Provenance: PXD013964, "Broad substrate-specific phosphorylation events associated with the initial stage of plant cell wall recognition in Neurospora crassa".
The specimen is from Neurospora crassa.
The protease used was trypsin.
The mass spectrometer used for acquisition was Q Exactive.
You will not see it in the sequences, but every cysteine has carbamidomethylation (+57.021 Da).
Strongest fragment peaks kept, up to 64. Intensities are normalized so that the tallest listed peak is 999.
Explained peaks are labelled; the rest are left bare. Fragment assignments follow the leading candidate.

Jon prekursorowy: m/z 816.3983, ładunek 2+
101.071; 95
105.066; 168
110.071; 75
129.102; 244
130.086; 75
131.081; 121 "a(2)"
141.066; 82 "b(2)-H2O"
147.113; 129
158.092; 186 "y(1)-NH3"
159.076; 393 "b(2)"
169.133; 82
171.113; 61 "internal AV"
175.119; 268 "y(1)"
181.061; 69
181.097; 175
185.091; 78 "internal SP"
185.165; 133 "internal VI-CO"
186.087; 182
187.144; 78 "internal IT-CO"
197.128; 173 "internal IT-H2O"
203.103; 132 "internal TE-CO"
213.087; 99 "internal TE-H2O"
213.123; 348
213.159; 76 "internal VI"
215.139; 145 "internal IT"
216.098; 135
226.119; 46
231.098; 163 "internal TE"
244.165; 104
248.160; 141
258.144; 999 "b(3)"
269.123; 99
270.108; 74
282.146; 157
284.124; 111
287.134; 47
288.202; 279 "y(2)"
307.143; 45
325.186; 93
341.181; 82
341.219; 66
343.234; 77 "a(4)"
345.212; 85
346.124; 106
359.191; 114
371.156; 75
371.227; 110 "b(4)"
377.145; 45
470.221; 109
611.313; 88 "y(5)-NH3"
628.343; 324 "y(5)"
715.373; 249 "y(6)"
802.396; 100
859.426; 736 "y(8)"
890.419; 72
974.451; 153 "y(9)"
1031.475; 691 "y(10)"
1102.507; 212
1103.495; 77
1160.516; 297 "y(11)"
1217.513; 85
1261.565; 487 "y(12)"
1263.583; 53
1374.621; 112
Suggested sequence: SAVITEGDGSSPNELR
How sure: 0.99
Other possibilities: nothing close
Modifications: none; Formula: C66H110N20O28; Error: +1.3 ppm; Intensity explained: 62%; Bonds covered: 11 of 15; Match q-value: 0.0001; Protein's organism: Neurospora crassa; Order taken from the database: S1-A2, G9-S10, P12-E14